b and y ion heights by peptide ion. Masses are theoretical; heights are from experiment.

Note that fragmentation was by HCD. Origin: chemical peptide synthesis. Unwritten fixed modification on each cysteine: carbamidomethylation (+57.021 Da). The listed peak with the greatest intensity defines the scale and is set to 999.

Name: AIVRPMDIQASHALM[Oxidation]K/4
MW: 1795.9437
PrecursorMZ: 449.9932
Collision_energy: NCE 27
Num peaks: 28
147.113 30 y1
185.128 106 b2
220.653 5 b4(2+)
269.179 4 b5(2+)
294.148 19 y2
308.168 25 y5(2+)
351.684 27 y6(2+)
387.202 41 y7(2+)
392.213 4 b7(2+)
407.232 22 y3
440.298 10 b4
451.232 26 y8(2+)
453.225 8 y12(3+)
478.269 38 y4
505.259 55 y13(3+)
507.774 57 y9(2+)
512.784 5 b9(2+)
538.281 999 y14(3+)
565.287 15 y10(2+)
575.976 114 y15(3+)
615.328 43 y5
630.807 6 y11(2+)
660.348 41 b12(2+)
679.334 27 y12(2+)
702.360 66 y6
773.397 81 y7
783.418 29 b7
901.456 16 y8

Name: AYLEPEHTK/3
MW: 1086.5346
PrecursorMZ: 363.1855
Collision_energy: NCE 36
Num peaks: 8
147.113 270 y1
235.108 244 b2
248.160 670 y2
306.161 315 y5(2+)
385.219 999 y3
514.262 322 y4
611.315 828 y5
740.357 23 y6

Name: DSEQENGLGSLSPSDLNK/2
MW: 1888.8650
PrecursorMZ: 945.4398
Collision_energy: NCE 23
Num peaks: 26
147.113 61 y1
203.066 7 b2
261.156 144 y2
332.109 33 b3
374.240 83 y3
460.167 100 b4
489.267 45 y4
576.299 31 y5
589.210 159 b5
673.352 999 y6
703.253 93 b6
760.384 766 y7
779.889 155 y15(2+)
844.410 73 y16(2+)
873.358 246 b8
887.926 17 y17(2+)
930.380 100 b9
960.500 221 y9
1017.521 752 y10
1187.627 221 y12
1217.528 255 b12
1301.670 221 y13
1401.613 8 b14
1430.712 102 y14
1629.724 19 b16
1743.767 8 b17

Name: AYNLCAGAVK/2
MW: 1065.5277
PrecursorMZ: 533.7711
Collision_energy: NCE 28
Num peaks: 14
147.113 215 y1
235.108 376 b2
246.181 58 y2
317.218 25 y3
349.151 274 b3
359.699 33 y7(2+)
374.240 100 y4
416.721 81 y8(2+)
445.277 147 y5
462.235 95 b4
498.253 98 y9(2+)
605.308 634 y6
718.392 341 y7
832.435 999 y8

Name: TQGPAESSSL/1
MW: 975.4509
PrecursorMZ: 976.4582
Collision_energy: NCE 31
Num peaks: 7
230.114 235 b2
287.135 185 b3
455.225 264 b5
522.241 165 y5
584.267 351 b6
690.330 613 y7
747.352 999 y8